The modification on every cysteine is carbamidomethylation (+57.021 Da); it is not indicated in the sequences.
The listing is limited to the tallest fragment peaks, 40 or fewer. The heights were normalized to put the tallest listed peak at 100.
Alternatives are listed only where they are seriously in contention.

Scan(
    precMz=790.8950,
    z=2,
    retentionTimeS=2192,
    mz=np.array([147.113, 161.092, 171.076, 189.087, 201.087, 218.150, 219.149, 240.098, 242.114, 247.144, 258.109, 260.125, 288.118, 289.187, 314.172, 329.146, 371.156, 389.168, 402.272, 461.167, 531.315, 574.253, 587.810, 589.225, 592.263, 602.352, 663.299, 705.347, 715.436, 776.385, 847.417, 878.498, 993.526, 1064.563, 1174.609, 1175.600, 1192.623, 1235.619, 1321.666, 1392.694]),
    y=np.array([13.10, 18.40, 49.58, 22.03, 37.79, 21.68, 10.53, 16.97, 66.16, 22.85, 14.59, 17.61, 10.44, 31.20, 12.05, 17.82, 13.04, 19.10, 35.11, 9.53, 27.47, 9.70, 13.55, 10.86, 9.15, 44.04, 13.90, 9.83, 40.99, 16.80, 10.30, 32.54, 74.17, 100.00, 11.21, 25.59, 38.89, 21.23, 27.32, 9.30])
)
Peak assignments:
147.11,y1 +K
218.15,y2 +A
289.19,y3 +A
402.27,y4 +L
531.32,y5 +E
602.35,y6 +A
715.44,y7 +L
878.50,y8 +Y
993.53,y9 +D
1064.56,y10 +A
1192.62,y11 +Q
1321.67,y12 +E
1392.69,y13 +A
189.09,b2 +TS
260.13,b3 +A
389.17,b4 +E
1174.61,y11-H2O
1175.60,y11-NH3
587.81,y11-H2O 2+
171.08,b2-H2O
242.11,b3-H2O
371.16,b4-H2O
161.09,a2
201.09,internal AE
240.10,internal EQ-H2O
258.11,internal EQ
288.12,internal SAE
314.17,internal LAE
329.15,internal AEQ
Best hit: TSAEQADYLAELAAK
Certainty: 99%
Formula: C68H109N17O26
Precursor mass error: +1.6 ppm
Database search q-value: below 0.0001
Source protein: Enolase (eno, A5FN12)
Residues: 268-282
Species: Flavobacterium johnsoniae

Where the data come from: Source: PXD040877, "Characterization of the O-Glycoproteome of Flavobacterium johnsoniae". In terms of species, the sample is from Flavobacterium johnsoniae UW101. Sample details: strain: UW101; extract: SDS-PAGE gel bands, trypsin digest. Proteolysis: trypsin. The instrument was Orbitrap Fusion Lumos.